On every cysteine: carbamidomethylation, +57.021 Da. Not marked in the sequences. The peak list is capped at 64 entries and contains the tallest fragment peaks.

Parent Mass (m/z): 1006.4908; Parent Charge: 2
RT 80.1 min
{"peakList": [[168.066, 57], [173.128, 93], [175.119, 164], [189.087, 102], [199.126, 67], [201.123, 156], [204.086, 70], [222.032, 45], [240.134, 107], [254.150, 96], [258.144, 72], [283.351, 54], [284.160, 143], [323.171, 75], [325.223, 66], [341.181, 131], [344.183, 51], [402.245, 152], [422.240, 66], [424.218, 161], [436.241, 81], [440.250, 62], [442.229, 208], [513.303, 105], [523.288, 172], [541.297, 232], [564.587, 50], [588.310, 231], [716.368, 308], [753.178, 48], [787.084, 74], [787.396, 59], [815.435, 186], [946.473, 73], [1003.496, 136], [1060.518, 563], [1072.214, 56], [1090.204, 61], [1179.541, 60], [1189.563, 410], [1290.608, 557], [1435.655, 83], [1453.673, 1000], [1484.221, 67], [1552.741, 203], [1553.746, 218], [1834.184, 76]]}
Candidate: TSLGTVYTEGGMVQGENIR
Confidence: 99%
Chemical formula: C84H138N24O31S | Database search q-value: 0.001 | Precursor neutral mass: 2010.967 Da | Order not shown by the fragments: T1-S2, L3-T5, G15-E16, N17-I18
What each peak is:
y13	1453.67
y10	1060.52
y12	1290.61
y11	1189.56
y6	716.37
b6-H2O	541.30
y5	588.31
y14+i	1553.75
b5-H2O	442.23
y14	1552.74
y7	815.44
y1	175.12
int SL	201.12
y3	402.25
b3-H2O	284.16
y9	1003.50
b4-H2O	341.18
int SLG-H2O	240.13
b2	189.09
int SL-CO	173.13
y13-H2O	1435.66
y8	946.47
int SLG	258.14
b12-H2O	1179.54

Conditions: The origin of the sample is Dicentrarchus labrax. Conditions of this sample: material: liver; time: 85 days of feeding. The proteins underwent trypsin digestion. For these measurements the instrument was Q Exactive.